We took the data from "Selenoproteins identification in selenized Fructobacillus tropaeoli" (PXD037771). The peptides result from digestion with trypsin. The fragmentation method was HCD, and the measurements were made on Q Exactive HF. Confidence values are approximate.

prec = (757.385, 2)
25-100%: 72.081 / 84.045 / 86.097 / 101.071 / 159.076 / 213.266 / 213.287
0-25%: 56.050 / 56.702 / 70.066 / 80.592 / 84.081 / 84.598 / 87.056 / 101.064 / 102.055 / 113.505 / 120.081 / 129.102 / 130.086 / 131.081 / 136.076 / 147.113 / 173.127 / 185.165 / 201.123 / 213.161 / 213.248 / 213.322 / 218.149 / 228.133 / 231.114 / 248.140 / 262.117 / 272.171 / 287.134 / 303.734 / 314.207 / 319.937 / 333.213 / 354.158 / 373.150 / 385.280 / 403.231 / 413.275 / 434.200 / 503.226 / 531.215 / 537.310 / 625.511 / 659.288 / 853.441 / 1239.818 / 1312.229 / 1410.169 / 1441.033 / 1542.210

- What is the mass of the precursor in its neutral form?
  Subtract 1.00728 from the m/z and multiply the result by 2: 1512.755 Da.

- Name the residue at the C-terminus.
  The residue is lysine (K).

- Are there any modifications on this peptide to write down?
  None.

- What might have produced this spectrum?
  SAQFNLGSATGFSVK
Confidence: 0.99

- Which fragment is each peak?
  y1 at 147.113 | y3 at 333.213 | y9 at 853.441 | b2 at 159.076 | b3 at 287.134 | b4 at 434.200 | y1-H2O at 129.102 | y1-NH3 at 130.086 | b5-NH3 at 531.215 | a2 at 131.081 | imm(V) at 72.081 | imm(Q-NH3) at 84.045 | imm(K-NH3) at 84.081 | imm(L/I) at 86.097 | imm(N) at 87.056 | imm(Q) at 101.071 | imm(F) at 120.081